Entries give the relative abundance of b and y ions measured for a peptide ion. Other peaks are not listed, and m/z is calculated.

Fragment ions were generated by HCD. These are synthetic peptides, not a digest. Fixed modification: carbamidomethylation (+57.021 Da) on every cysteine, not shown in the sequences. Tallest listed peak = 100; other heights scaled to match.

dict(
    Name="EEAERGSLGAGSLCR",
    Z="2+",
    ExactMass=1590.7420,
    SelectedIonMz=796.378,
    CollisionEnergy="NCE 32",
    ms2={175.1190: (28.0, "y_1"), 259.0925: (7.7, "b_2"), 330.1296: (4.0, "b_3"), 335.1496: (5.9, "y_2"), 448.2337: (4.4, "y_3"), 459.1722: (1.8, "b_4"), 529.2491: (1.5, "b_11++"), 535.2657: (4.7, "y_4"), 567.2958: (47.1, "y_11++"), 572.7651: (1.4, "b_12++"), 592.2872: (12.4, "y_5"), 615.2733: (16.3, "b_5"), 631.8171: (3.8, "y_12++"), 663.3243: (9.2, "y_6"), 667.3357: (100.0, "y_13++"), 672.2947: (1.9, "b_6"), 720.3458: (30.5, "y_7"), 731.8570: (60.6, "y_14++"), 759.3268: (2.4, "b_7"), 833.4298: (17.6, "y_8"), 872.4108: (9.1, "b_8"), 920.4619: (11.7, "y_9"), 929.4323: (6.4, "b_9"), 977.4833: (47.5, "y_10"), 1000.4694: (6.9, "b_10"), 1057.4908: (5.3, "b_11"), 1144.5229: (9.1, "b_12"), 1257.6069: (12.5, "b_13"), 1417.6376: (10.0, "b_14")}
)

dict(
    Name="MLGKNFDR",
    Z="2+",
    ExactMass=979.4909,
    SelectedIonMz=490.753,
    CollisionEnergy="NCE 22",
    ms2={175.1190: (22.2, "y_1"), 245.1318: (28.1, "b_2"), 276.1323: (8.3, "y_4++"), 302.1533: (4.7, "b_3"), 368.6905: (50.5, "y_6++"), 425.2325: (33.5, "y_7++"), 430.2483: (2.7, "b_4"), 544.2912: (5.3, "b_5"), 551.2573: (29.5, "y_4"), 679.3522: (5.0, "y_5"), 736.3737: (100.0, "y_6"), 806.3865: (17.8, "b_7"), 849.4577: (16.4, "y_7")}
)

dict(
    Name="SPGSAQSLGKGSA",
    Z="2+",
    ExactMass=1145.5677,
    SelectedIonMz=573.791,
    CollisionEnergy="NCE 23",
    ms2={177.0870: (10.4, "y_2"), 185.0921: (26.8, "b_2"), 234.1084: (15.1, "y_3"), 242.1135: (16.2, "b_3"), 329.1456: (27.6, "b_4"), 362.2034: (13.0, "y_4"), 374.2034: (1.7, "y_8++"), 400.1827: (27.3, "b_5"), 409.7220: (1.7, "y_9++"), 419.2249: (52.6, "y_5"), 453.2380: (0.7, "y_10++"), 457.2405: (7.7, "b_10++"), 481.7487: (12.6, "y_11++"), 485.7513: (22.4, "b_11++"), 528.2413: (30.6, "b_6"), 529.2673: (77.8, "b_12++"), 530.2751: (100.0, "y_12++"), 532.3090: (22.9, "y_6"), 615.2733: (11.4, "b_7"), 619.3409: (59.3, "y_7"), 728.3574: (24.6, "b_8"), 747.3995: (33.9, "y_8"), 785.3788: (10.6, "b_9"), 818.4366: (32.2, "y_9"), 905.4687: (15.8, "y_10"), 913.4738: (15.9, "b_10"), 962.4902: (37.5, "y_11"), 970.4952: (8.1, "b_11"), 1057.5272: (0.7, "b_12"), 1059.5430: (1.0, "y_12")}
)

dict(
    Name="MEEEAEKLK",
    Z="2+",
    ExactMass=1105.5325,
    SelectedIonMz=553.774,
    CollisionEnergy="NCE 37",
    ms2={147.1128: (30.2, "y_1"), 260.1969: (29.1, "y_2"), 261.0904: (100.0, "b_2"), 294.6894: (3.4, "y_5++"), 359.2107: (1.7, "y_6++"), 388.2918: (43.7, "y_3"), 390.1329: (20.7, "b_3"), 423.7320: (2.0, "y_7++"), 488.2533: (6.2, "y_8++"), 517.3344: (23.0, "y_4"), 519.1755: (3.6, "b_4"), 588.3715: (51.8, "y_5"), 590.2126: (3.3, "b_5"), 717.4141: (43.9, "y_6"), 719.2552: (2.6, "b_6"), 846.4567: (99.5, "y_7"), 960.4343: (2.8, "b_8"), 975.4993: (56.3, "y_8")}
)

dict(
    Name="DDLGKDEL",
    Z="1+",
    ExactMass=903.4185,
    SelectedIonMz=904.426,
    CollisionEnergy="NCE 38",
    ms2={231.0612: (100.0, "b_2"), 344.1452: (32.3, "b_3"), 401.1667: (14.8, "b_4"), 504.2664: (52.8, "y_4"), 561.2878: (27.6, "y_5"), 644.2886: (73.9, "b_6"), 773.3312: (20.5, "b_7")}
)